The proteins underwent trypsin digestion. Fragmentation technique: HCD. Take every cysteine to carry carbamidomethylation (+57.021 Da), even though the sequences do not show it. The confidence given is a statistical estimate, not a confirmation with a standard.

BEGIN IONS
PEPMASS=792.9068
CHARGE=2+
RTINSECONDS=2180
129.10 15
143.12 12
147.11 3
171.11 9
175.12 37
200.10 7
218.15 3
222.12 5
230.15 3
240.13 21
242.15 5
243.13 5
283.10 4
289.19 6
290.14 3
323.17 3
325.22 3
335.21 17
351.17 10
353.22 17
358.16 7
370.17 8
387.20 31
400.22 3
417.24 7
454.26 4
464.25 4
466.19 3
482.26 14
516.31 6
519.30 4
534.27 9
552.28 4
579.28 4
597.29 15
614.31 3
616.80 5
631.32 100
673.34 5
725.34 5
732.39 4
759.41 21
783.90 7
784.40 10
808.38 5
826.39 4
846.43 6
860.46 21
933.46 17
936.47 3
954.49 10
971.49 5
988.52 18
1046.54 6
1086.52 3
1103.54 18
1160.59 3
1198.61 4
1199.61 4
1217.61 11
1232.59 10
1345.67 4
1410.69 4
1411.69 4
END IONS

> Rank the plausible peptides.
1) (pyro)-QKLEDQTKPFPDR | secure, 99%

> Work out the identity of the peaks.
y1 175.12, b2-H2O 222.12, int(TK) 230.15, b2 240.13, int(LE) 243.13, y2 290.14, a3 325.22, b3-H2O 335.21, b3 353.22, int(LED) 358.16, y3-NH3 370.17, y3 387.20, a4 454.26, b4-H2O 464.25, b4 482.26, y4 534.27, y9 2+ 552.28, b5-H2O 579.28, b5 597.29, y10 2+ 616.80, y5 631.32, y11 2+ 673.34, b6 725.34, y6 759.41, prec-H2O 2+ 783.90, prec-H2O 2+ 13C 784.40, b7-H2O 808.38, b7 826.39, y7 860.46, b8-H2O 936.47, b8 954.49, y8-NH3 971.49, y8 988.52, y9-NH3 1086.52, y9 1103.54, b10 1198.61, b10 13C 1199.61, y10 1232.59, y11 1345.67, b12 1410.69, b12 13C 1411.69

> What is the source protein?
Runt-related transcription factor 3 (RUNX3, Q13761), residues 185 to 197.

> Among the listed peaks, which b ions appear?
b2, b3, b4, b5, b6, b7, b8, b10 and b12.

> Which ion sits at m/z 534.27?
m/z 534.27 represents y4, namely the last 4 residues (FPDR), charge 1+.